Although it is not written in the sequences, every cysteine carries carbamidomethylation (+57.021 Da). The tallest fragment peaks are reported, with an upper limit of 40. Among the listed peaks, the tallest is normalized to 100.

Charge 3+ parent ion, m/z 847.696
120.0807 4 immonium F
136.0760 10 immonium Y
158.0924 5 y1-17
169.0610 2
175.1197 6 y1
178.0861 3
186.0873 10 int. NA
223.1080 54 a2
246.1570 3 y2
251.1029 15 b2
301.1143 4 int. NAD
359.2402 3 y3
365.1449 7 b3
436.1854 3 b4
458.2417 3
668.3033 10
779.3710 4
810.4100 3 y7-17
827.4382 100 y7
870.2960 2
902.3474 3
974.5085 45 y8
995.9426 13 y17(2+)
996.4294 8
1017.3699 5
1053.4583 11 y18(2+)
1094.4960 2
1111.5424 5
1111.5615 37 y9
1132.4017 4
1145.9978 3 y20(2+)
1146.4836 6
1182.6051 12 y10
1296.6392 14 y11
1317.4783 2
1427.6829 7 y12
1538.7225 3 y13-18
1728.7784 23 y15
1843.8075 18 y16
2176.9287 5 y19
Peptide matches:
1. SYNADFDGDEMNAHFPQNEIAR	firm, 99%
Chemical formula: C108H153N31O39S; Intensity explained: 88%; Neutral mass: 2540.066 Da; Order not fixed by the main ion series: S1-Y2, G8-E10, P16-E19

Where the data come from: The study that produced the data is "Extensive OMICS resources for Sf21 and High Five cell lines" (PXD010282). The study's record names Spodoptera frugiperda and Trichoplusia ni. Recorded for this sample: strain: High Five; material: cells; extract: tryptic peptides, high pH reversed-phase prefractionated; method: MaxQuant Andromeda peak list, HCD FTMS. Enzymatic digestion was performed using trypsin. The software merged each recognised isotope cluster into one peak at charge 1.